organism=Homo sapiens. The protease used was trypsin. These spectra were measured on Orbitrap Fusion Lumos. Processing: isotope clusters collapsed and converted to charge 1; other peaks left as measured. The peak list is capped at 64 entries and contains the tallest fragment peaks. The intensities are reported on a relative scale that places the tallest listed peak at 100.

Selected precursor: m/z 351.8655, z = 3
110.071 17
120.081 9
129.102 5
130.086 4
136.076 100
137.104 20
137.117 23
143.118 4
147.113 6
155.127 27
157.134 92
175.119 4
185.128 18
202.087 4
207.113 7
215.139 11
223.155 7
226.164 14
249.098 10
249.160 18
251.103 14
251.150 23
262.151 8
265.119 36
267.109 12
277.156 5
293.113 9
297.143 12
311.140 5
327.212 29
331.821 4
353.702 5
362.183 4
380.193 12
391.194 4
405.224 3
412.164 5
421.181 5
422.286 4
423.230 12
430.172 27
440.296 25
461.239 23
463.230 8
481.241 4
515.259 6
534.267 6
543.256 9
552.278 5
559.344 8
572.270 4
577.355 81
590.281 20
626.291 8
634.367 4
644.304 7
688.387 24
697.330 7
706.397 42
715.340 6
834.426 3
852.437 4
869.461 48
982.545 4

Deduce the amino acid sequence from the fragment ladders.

With a charge of 3+, the precursor at m/z 351.8655 amounts to 1052.575 Da as a neutral molecule.

In the y series, reading runs from the C-terminus and begins at water plus a proton (19.018):
y1 155.127: +136.109 = K(+8.01)
y2 226.164: +71.037 = A
y3 327.212: +101.048 = T
y4 440.296: +113.084 = L/I
y5 577.355: +137.059 = H
y6 706.397: +129.042 = E
y7 869.461: +163.064 = Y
y8 982.545: +113.084 = L/I
What is left from the last y ion to MH+: 71.04 = A

The spectrum is assigned to ALYEHLTAK[Label:13C(6)15N(2)], calculated mass 1052.575 Da. These steps cannot tell L from I.

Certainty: very strong
Explained peaks: 110.07 [immonium H], 136.08 [immonium Y], 137.12 [y1-H2O], 155.13 [y1], 157.13 [a2], 185.13 [b2], 215.14 [internal-LT], 223.16 [internal-HL-CO], 226.16 [y2], 249.10 [internal-EH-H2O], 249.16 [internal-LY-CO], 251.15 [internal-HL], 265.12 [internal-YE-CO], 267.11 [internal-EH], 277.16 [internal-LY], 293.11 [internal-YE], 327.21 [y3], 353.70 [y6++], 362.18 [internal-EHL-H2O], 380.19 [internal-EHL], 412.16 [internal-YEH-H2O], 422.29 [y4-H2O], 430.17 [internal-YEH], 440.30 [y4], 481.24 [internal-EHLT], 543.26 [internal-LYEH], 559.34 [y5-H2O], 577.36 [y5], 688.39 [y6-H2O], 706.40 [y6], 852.44 [y7-NH3], 869.46 [y7], 982.55 [y8]